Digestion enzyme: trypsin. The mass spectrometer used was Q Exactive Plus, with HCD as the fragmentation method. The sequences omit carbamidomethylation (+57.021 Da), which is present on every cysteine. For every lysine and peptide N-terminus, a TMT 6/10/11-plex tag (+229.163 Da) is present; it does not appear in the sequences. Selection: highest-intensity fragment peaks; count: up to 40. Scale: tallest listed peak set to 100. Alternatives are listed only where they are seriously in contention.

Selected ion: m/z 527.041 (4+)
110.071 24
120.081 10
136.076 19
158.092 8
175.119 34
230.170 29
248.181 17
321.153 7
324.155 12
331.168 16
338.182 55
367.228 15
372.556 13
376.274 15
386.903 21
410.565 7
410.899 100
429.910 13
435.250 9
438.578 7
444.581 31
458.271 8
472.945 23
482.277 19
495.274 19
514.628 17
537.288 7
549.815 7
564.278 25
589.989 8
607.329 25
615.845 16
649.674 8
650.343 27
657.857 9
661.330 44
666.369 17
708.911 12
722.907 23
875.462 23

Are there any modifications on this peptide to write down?
No reportable modification.

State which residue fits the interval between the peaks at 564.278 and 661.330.
Observed difference: 97.052. Matching residue: proline (P). Residue mass: 97.053.

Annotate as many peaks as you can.
136.08 imm Y, 158.09 y1-NH3, 175.12 y1, 230.17 cleaved tag, 321.15 y2-NH3, 324.16 int(PPE), 331.17 y5^2, 338.18 y2, 372.56 b6^3, 410.90 b7^3, 444.58 b8^3, 482.28 b9^3, 514.63 b10^3, 549.82 b6-NH3^2, 564.28 y4, 589.99 b12^3, 607.33 b7-NH3^2, 615.85 b7^2, 657.86 b8-NH3^2, 661.33 y5, 666.37 b8^2, 722.91 b9^2, 875.46 y7

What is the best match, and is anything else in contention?
KAGERDDTIPPEYR
Estimated probability: 99%

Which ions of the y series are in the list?
y1, y2, y4, y5 and y7.

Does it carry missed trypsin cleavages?
Missed cleavage count: 2; located after K1 and R5.